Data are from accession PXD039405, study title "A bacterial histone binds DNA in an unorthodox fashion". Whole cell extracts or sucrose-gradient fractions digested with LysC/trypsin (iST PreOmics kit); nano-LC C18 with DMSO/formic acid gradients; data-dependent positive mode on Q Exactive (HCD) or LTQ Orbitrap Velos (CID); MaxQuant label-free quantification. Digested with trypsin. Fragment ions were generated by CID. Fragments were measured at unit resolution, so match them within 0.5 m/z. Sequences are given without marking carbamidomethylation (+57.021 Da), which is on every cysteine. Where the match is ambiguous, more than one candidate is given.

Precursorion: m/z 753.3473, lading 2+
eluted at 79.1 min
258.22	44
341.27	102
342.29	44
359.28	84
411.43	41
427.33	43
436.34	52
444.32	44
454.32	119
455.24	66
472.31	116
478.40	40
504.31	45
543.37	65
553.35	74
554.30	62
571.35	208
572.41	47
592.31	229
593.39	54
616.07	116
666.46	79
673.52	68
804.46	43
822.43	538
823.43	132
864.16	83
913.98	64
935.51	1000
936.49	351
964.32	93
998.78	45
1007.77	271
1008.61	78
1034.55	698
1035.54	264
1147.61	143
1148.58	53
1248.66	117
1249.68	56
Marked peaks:
m/z 478.40: y(4)
m/z 592.31: y(5)
m/z 822.43: y(7)
m/z 935.51: y(8)
m/z 1034.55: y(9)
m/z 1147.61: y(10)
m/z 1248.66: y(11)
m/z 673.52: y(12)++
m/z 258.22: b(2)
m/z 359.28: b(3)
m/z 472.31: b(4)
m/z 571.35: b(5)
m/z 804.46: y(7)-H2O
m/z 616.07: y(11)-H2O++
m/z 341.27: b(3)-H2O
m/z 454.32: b(4)-H2O
m/z 553.35: b(5)-H2O
m/z 666.46: b(6)-H2O
m/z 444.32: a(4)
m/z 543.37: a(5)
m/z 572.41: b(5) isotope
m/z 593.39: y(5) isotope
m/z 823.43: y(7) isotope
m/z 936.49: y(8) isotope
m/z 1035.54: y(9) isotope
m/z 1148.58: y(10) isotope
m/z 1249.68: y(11) isotope
Candidate peptides:
1) CPTLVIDDNSTDR (99%)
Modified residues: only the fixed ones
Calculated monoisotopic mass: 1504.6828 Da
Precursor error: -1.8 ppm
Bond coverage: 8 of 12
Protein match: Response regulator (B9G79_02310, A0A1Z3N4T7)
Species: Bdellovibrio bacteriovorus
Residues the ladder does not order: S10-R13